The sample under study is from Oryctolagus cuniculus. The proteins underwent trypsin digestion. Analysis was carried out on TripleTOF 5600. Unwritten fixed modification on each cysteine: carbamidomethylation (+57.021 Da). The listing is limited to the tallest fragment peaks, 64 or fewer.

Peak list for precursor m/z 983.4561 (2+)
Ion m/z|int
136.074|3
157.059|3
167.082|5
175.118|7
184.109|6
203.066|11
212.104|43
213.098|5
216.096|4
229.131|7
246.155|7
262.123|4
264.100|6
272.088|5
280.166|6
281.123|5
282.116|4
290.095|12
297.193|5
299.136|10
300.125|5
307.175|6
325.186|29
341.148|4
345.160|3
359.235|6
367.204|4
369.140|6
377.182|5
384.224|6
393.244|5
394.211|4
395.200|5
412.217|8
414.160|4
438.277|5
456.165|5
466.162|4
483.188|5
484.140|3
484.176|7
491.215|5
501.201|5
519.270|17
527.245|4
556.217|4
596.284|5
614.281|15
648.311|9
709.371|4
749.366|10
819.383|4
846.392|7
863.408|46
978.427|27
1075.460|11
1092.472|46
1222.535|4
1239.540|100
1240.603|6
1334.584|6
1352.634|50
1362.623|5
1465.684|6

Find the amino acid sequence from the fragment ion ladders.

For precursor m/z 983.4561 and charge 2+: neutral mass 1964.898 Da.

y ions: C-terminus first, starting mass water plus a proton (19.018):
y1 175.118: +156.100 = R
y2 246.155: +71.037 = A
y3 359.235: +113.080 = L/I
y4 519.270: +160.035 = C(+57.02)
y5 648.311: +129.041 = E
y6 749.366: +101.055 = T
y7 863.408: +114.042 = N
y8 978.427: +115.019 = D
y9 1092.472: +114.045 = N
y10 1239.540: +147.068 = F
y11 1352.634: +113.094 = L/I
Interval from the last y ion to the full peptide (MH+): 613.27 = a gap, not read here

b-ion series, N-terminus onward, starting at 1.007 (a proton):
b2 203.066: +202.059 = a gap, perhaps A + M, or D + S
b3 290.095: +87.029 = S
b5 501.201: +211.106 = a gap, perhaps N + P
b6 614.281: +113.080 = L/I

Putting the steps together: [gap 202.059]S[gap 211.106]LLFNDNTECLAR. This is not a full sequence. L stands for leucine or isoleucine, which have the same mass.

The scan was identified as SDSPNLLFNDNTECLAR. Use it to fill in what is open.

202.059 Da is SD, whose residues add up to 202.059.
211.106 Da is PN, whose residues add up to 211.096.
The whole peptide comes to 1964.890 Da, against 1964.898 measured.

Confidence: very high
Explained peaks:
y1 175.12
int PN-28 184.11
b2 203.07
int PN 212.10
int NT 216.10
y2-17 229.13
y2 246.16
b3-18 272.09
int SPN-18 281.12
b3 290.10
int SPN 299.14
int PNL 325.19
int CLA 345.16
y3 359.24
b4-18 369.14
int SPNL 412.22
int DSPN 414.16
b5-18 483.19
b5-17 484.18
b5 501.20
y4 519.27
b6 614.28
y5 648.31
y6 749.37
y7-17 846.39
y7 863.41
y8 978.43
y9-17 1075.46
y9 1092.47
y10-17 1222.54
y10 1239.54
y11 1352.63
y12 1465.68